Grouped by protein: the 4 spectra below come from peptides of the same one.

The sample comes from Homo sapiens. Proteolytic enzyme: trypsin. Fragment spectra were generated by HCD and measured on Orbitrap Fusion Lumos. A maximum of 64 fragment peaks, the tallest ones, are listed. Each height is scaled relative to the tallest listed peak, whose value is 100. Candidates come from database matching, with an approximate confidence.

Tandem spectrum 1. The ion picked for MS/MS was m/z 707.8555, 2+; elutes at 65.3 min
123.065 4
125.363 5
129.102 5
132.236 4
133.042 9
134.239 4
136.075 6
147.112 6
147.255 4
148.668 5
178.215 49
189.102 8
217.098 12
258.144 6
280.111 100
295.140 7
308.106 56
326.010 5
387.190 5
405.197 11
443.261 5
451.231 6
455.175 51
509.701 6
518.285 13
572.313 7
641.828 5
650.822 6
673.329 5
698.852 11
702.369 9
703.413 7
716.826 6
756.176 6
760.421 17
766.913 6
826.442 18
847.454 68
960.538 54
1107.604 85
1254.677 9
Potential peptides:
1) C[+57.0215]FFLSK[+114.0429]IEEK [99%]
Annotation:
129.102 y1-H2O
133.042 a1
147.112 y1
258.144 y2-H2O
280.111 a2
308.106 b2
387.190 y3-H2O
405.197 y3
443.261 int. LSK[+114.0429]
455.175 b3
518.285 y4
698.852 precursor-H2O++
760.421 y5
847.454 y6
960.538 y7
1107.604 y8
1254.677 y9

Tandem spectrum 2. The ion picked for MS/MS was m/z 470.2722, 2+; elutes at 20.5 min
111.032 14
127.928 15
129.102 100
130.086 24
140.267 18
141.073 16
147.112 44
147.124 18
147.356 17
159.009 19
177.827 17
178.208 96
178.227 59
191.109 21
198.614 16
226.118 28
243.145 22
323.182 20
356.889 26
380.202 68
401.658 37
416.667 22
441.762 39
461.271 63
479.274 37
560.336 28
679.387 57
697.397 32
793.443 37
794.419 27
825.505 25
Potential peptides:
1) K[+114.0429]HVSLNK [99%]
Annotation:
129.102 y1-H2O
130.086 y1-NH3
147.112 y1
243.145 y2-H2O
380.202 b2
461.271 y4
479.274 b3
560.336 y5
679.387 b5
697.397 y6

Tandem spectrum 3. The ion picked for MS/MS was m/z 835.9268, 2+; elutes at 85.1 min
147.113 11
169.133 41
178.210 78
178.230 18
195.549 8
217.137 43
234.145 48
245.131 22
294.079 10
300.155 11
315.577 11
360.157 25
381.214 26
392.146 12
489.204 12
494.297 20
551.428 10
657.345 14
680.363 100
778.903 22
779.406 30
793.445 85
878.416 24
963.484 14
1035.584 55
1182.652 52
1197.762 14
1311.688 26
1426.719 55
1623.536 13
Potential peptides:
1) LMDEFK[+114.0429]IGELFSK [99%]
Annotation:
147.113 y1
217.137 a2
234.145 y2
245.131 b2
300.155 int. IGE
360.157 b3
381.214 y3
392.146 int. DEF
489.204 b4
494.297 y4
680.363 y6
793.445 y7
878.416 b6
1035.584 y8
1182.652 y9
1311.688 y10
1426.719 y11

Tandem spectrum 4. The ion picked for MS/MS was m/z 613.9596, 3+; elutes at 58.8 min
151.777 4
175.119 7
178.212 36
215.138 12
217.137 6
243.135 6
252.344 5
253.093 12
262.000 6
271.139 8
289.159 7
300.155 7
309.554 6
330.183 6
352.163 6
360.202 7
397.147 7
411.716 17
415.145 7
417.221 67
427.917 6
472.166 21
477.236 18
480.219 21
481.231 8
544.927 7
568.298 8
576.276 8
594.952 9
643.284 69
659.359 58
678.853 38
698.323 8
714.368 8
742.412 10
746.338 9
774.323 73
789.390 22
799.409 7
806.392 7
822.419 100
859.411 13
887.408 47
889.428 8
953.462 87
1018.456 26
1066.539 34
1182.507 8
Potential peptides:
1) HDVGAYMLMYK[+114.0429]GANR [99%]
Annotation:
175.119 y1
253.093 b2
289.159 y2
330.183 y5++
352.163 b3
360.202 y3
411.716 y6++
417.221 y4
477.236 y7++
480.219 b5
643.284 b6
659.359 y5
774.323 b7
822.419 y6
859.411 a8
887.408 b8
953.462 y7
1018.456 b9
1066.539 y8

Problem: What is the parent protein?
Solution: DNA-dependent protein kinase catalytic subunit (PRKDC, P78527).